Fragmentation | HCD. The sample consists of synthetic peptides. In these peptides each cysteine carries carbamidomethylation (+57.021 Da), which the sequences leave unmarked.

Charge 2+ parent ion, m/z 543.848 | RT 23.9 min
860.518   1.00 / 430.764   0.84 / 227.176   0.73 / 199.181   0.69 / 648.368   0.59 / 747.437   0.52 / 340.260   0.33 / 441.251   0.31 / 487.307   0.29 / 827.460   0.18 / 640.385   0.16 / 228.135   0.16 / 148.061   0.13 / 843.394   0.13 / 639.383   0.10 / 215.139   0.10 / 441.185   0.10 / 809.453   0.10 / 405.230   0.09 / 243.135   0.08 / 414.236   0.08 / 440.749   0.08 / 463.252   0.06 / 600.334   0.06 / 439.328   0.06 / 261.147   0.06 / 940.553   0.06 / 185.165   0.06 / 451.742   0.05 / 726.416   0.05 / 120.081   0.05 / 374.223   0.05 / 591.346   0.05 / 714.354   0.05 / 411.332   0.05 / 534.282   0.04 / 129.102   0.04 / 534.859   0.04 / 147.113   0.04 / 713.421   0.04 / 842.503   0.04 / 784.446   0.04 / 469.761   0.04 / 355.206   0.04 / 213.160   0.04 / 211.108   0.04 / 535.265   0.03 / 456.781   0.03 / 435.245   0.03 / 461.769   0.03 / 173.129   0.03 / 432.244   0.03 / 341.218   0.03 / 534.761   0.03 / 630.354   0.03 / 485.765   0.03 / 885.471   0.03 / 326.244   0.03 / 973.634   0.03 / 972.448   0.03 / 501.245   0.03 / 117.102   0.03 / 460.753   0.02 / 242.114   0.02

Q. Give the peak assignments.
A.
mz,ion
147.113,y1
463.252,y5
591.346,y6
648.368,y7
747.437,y8
374.223,y8++
860.518,y9
430.764,y9++
487.307,y10++
227.176,b2
340.260,b3
439.328,b4
129.102,y1-H2O
630.354,y7-H2O
842.503,y9-H2O
199.181,a2
411.332,a4
185.165,int(LV-CO)
213.160,int(LV)
326.244,int(ILV)

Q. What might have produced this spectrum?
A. IILVGKTGTGK (0.99)